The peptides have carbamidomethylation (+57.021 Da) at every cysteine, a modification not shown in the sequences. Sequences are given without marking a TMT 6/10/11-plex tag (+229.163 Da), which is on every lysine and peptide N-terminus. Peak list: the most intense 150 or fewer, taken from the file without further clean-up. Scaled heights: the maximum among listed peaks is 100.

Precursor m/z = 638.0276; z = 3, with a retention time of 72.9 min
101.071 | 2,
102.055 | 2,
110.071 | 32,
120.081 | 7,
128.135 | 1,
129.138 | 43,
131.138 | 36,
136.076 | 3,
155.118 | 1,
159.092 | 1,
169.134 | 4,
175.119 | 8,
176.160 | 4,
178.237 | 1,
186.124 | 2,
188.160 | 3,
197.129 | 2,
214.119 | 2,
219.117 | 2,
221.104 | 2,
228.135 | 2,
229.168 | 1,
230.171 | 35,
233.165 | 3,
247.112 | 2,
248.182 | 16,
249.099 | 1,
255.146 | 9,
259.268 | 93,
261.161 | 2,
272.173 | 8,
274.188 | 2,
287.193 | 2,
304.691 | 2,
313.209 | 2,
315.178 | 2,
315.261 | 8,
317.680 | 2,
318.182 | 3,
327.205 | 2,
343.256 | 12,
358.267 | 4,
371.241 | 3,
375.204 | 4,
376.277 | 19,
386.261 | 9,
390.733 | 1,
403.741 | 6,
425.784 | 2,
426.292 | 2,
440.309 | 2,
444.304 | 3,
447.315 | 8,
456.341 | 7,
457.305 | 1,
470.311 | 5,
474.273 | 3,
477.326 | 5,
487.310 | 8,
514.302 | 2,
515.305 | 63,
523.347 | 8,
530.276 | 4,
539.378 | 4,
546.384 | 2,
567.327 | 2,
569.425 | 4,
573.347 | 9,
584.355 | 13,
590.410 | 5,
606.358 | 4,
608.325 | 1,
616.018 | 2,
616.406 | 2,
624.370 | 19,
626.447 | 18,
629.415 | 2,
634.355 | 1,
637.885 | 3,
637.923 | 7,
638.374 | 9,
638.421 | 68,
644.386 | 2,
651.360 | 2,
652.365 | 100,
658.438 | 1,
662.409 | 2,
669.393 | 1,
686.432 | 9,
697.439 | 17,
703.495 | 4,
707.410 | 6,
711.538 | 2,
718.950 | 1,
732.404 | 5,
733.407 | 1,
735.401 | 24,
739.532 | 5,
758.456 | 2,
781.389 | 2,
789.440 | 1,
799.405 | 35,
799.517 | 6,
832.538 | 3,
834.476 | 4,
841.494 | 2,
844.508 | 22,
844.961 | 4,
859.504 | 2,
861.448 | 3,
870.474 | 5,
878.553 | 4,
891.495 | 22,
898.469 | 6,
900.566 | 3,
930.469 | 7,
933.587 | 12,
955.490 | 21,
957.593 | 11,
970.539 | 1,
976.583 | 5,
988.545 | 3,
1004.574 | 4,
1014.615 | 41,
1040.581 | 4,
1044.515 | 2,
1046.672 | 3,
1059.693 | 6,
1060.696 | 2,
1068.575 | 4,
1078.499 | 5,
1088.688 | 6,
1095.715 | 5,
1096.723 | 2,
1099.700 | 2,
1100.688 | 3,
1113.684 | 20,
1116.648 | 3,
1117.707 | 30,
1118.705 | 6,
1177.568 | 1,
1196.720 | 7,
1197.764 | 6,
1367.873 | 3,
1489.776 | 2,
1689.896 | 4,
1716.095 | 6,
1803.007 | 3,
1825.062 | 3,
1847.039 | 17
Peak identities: 175.12 = y1 | 272.17 = y2 | 371.24 = y3 | 186.12 = y3²⁺ | 470.31 = y4 | 584.36 = y5 | 697.44 = y6 | 844.51 = y7 | 957.59 = y8 | 1014.62 = y9 | 1113.68 = y10 | 287.19 = b1 | 386.26 = b2 | 515.31 = b3 | 652.37 = b4 | 799.41 = b5 | 898.47 = b6 | 955.49 = b7 | 1068.58 = b8 | 608.33 = b9²⁺ | 255.15 = y2-NH3 | 567.33 = y5-NH3 | 1196.72 = y11-CH4SO | 634.36 = b4-H2O | 317.68 = b4-H2O²⁺ | 735.40 = b5-CH4SO | 781.39 = b5-H2O | 834.48 = b6-CH4SO | 891.50 = b7-CH4SO | 1004.57 = b8-CH4SO | 358.27 = a2 | 487.31 = a3 | 624.37 = a4 | 870.47 = a6 | 1040.58 = a8 | 169.13 = int(VP-CO) | 197.13 = int(VP) | 214.12 = int(NV) | 219.12 = int(M[+15.9949]V-CO) | 228.14 = int(IN) | 233.17 = int(LF-CO) | 247.11 = int(M[+15.9949]V) | 261.16 = int(LF) | 318.18 = int(GLF) | 327.21 = int(INV) | 375.20 = int(FIN) | 474.27 = int(FINV) | 102.06 = imm. E | 110.07 = imm. H | 120.08 = imm. F | 230.17 = intact tag | 128.14 = tag reporter | 129.14 = tag reporter | 131.14 = tag reporter
First choice: GVEHM[+15.9949]VGLFINVVPR (prob. 99%)
Modified residues: oxidation on M5 | Mass error: +0.3 ppm | Intensity explained: 54% | Backbone bonds with an ion: 14 of 14 | Protein match: Surfactin synthase subunit 3 (srfAC, Q08787) | Residues: 290-304 | Taxon: Bacillus subtilis | Order not shown by the fragments: none
Apparently also in the isolation window: ITELLTK, 2+, precursor 638.42. Ions: 376.28 = y1 | 444.30 = b2 | 477.33 = y2 | 573.35 = b3 | 590.41 = y3 | 686.43 = b4 | 703.50 = y4 | 799.52 = b5 | 832.54 = y5 | 900.57 = b6 | 933.59 = y6

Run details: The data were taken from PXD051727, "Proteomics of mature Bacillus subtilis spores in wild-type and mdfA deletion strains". organism=Bacillus subtilis PY79. Conditions of this sample: strain: PY79; material: mature spores; extract: high pH reversed-phase peptide fraction; fraction: 6. Proteolysis: trypsin. MS used: Orbitrap Fusion.